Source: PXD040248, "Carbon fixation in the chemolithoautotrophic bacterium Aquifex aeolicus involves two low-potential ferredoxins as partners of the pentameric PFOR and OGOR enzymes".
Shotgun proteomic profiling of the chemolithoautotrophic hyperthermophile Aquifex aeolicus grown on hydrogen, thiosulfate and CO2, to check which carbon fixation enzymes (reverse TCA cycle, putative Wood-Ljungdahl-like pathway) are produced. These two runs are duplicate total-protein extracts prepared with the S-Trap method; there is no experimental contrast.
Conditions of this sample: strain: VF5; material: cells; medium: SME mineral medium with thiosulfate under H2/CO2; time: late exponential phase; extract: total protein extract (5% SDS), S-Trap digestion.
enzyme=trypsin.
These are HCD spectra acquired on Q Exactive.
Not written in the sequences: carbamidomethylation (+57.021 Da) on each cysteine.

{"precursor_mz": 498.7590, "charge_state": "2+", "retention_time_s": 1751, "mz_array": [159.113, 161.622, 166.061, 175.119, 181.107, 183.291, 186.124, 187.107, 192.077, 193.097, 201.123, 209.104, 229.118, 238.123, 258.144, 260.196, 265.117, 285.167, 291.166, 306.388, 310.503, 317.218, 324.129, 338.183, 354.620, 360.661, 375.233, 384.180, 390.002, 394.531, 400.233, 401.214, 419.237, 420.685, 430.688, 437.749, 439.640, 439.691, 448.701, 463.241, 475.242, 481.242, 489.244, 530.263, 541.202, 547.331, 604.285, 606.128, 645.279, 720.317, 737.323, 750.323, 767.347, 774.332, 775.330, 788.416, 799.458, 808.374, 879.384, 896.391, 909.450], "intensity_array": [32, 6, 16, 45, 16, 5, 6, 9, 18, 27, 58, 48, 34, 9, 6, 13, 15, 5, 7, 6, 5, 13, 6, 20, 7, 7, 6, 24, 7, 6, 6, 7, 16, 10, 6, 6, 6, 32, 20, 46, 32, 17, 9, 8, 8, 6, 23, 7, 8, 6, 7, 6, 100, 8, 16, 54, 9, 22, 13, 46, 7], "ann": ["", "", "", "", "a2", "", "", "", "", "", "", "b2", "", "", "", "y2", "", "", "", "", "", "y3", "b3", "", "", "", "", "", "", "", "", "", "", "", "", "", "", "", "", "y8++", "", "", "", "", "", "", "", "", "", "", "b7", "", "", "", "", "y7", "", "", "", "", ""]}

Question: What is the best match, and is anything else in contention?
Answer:
#1 AHDDIQGLK [good]

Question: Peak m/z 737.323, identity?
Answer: The annotation at m/z 737.323 is b7, which stands for the first 7 residues (AHDDIQG), charge 1+.

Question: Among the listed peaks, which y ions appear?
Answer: y2, y3, y7 and y8.

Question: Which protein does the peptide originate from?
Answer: Cytochrome c (cyc, O66458), residues 125 to 133.